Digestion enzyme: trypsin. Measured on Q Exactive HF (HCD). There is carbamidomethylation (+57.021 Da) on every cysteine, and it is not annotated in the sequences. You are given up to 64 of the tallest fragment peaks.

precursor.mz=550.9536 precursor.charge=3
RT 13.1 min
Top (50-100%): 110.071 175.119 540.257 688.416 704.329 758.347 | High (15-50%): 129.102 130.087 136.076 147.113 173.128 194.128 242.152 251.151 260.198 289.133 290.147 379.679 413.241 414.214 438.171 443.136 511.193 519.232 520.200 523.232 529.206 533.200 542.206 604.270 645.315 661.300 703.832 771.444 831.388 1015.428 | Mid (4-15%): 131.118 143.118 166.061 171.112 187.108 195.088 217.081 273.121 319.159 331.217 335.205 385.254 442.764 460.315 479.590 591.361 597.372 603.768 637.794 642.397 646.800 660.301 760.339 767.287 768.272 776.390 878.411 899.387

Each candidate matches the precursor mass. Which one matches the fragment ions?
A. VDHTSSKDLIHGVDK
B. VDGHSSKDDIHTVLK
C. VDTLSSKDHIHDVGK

Best fit: B
b and y ions with a match: 2 for A, 7 for B and 2 for C.

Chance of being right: 99%
What each peak is:
110.071	immonium H
129.102	y1-H2O
130.087	y1-NH3
147.113	y1
187.108	a2
260.198	y2
413.241	y7 2+
460.315	y4
479.590	y13 3+
519.232	b10-NH3 2+
597.372	y5
637.794	b12-H2O 2+
646.800	b12 2+
776.390	y14 2+